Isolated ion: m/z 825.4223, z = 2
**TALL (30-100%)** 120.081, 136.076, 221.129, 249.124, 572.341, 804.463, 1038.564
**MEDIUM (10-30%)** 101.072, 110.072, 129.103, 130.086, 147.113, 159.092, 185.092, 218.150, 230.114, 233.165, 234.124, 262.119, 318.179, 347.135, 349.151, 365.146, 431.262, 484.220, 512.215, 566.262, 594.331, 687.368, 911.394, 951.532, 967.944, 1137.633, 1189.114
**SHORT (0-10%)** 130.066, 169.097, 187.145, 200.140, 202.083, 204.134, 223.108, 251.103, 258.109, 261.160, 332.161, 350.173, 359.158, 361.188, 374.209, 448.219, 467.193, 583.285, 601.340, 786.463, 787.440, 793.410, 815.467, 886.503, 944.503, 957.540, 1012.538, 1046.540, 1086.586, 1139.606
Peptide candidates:
* YSNFVSFPLYLNGK via the M+1 peak (confidence 0.90)
Mods: none
Formula: C80H113N17O21
Theoretical neutral mass: 1647.8297 Da
Intensity explained: 54%
Bond coverage: 11 of 13
Precursor neutral mass: 1648.830 Da (M+1 peak)
Peak labels:
- y(1), 147.11
- y(2), 204.13
- y(3), 318.18
- y(4), 431.26
- y(5), 594.33
- y(7), 804.46
- y(8), 951.53
- y(9), 1038.56
- y(10), 1137.63
- b(2), 251.10
- b(3), 365.15
- b(4), 512.22
- y(1)-18, 129.10
- y(1)-17, 130.09
- y(7)-17, 787.44
- b(3)-18, 347.14
- a(2), 223.11
- a(4), 484.22
- int SN, 202.08
- int NF-28, 234.12
- int NF, 262.12
- int SFP, 332.16
- int SNF, 349.15
- int NFV, 361.19
- int PLY, 374.21
- int SNFV, 448.22
- int PLYLN, 601.34
- imm(F), 120.08
- imm(Y), 136.08
Looks chimeric with: TFTTQETITNAETAKEWFLEAAKDPSAVAK (4+), giving y(2) 218.15, b(2) 249.12, b(3) 350.17, y(6) 572.34, y(7) 687.37, y(8) 815.47, y(9) 886.50, y(10) 957.54, y(11) 1086.59

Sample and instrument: The sample under study is from Mus musculus. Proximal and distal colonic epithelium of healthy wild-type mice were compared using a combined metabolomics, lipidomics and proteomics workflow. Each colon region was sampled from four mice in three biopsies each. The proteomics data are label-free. The sample: genotype: wild type; health: healthy. Proteins were digested with trypsin. Which instrument and fragmentation? Q Exactive HF-X and HCD.